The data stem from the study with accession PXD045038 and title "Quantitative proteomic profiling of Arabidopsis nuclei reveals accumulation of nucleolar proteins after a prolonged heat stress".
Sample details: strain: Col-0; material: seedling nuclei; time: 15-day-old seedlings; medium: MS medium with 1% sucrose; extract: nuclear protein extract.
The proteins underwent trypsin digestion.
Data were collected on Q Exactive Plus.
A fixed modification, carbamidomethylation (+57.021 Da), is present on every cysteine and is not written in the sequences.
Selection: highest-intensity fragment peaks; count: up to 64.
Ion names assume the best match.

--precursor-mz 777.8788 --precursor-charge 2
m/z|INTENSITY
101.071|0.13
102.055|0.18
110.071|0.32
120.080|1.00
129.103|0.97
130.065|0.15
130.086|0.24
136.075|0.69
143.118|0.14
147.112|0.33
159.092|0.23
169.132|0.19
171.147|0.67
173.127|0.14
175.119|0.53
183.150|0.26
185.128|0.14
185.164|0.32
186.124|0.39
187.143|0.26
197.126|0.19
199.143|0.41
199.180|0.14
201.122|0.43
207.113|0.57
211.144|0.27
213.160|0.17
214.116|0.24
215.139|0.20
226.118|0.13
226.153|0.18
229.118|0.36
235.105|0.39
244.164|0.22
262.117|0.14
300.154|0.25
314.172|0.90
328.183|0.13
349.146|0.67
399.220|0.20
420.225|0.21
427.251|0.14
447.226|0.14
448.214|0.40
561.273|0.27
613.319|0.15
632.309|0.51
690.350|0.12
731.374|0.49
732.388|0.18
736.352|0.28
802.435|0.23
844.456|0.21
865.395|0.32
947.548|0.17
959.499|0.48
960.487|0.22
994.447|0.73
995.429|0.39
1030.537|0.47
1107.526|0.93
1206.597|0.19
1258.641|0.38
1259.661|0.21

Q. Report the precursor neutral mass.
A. 1553.743 Da, i.e. (m/z − 1.00728) × 2.

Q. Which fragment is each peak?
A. 102.055 = immonium E, 120.080 = immonium F, 159.092 = immonium W, 175.119 = y1, 207.113 = a2, 235.105 = b2, 349.146 = b3, 420.225 = a4, 448.214 = b4, 690.350 = b6, 736.352 = y5, 865.395 = y6, 994.447 = y7, 1107.526 = y8, 1206.597 = y9

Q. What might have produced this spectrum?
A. SFNVIEEFNNWR
Confidence: 90%

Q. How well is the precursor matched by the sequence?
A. Theoretical m/z = 777.8704, thus error = +10.8 ppm.